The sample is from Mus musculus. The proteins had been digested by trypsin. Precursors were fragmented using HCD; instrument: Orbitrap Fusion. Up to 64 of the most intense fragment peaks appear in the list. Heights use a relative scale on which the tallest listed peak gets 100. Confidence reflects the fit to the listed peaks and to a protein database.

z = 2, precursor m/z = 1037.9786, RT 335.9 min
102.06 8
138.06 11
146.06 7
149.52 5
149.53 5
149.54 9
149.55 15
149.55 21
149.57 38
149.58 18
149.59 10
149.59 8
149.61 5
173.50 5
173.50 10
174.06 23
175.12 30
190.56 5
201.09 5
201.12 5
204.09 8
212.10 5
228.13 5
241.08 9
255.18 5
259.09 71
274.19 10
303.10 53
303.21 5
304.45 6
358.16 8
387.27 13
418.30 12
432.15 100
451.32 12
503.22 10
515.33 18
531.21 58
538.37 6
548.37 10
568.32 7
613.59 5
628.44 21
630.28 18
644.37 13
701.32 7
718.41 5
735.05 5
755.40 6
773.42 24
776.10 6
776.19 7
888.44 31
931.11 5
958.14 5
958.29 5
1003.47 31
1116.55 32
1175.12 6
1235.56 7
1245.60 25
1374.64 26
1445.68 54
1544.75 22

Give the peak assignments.
y1 +R at 175.12, y2 +V at 274.19, y3 +L at 387.27, y4 +Q at 515.33, y5 +E at 644.37, y6 +E at 773.42, y7 +D at 888.44, y8 +D at 1003.47, y9 +L at 1116.55, y10 +E at 1245.60, y11 +E at 1374.64, y12 +A at 1445.68, y13 +V at 1544.75, b1 +(+42.01)-M at 174.06, b2 +E at 303.10, b3 +E at 432.15, b4 +V at 531.21, b5 +V at 630.28, b6 +A at 701.32, a1 at 146.06, a4 at 503.22, internal AE at 201.09, internal EE-H2O at 241.08, internal EE at 259.09, internal EEV at 358.16, E immonium at 102.06

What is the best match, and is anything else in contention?
(+42.01)-MEEVVAEELDDEEQLVR (confidence 99%)

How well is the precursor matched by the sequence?
Theory gives m/z 1037.9779; the error is then +0.7 ppm.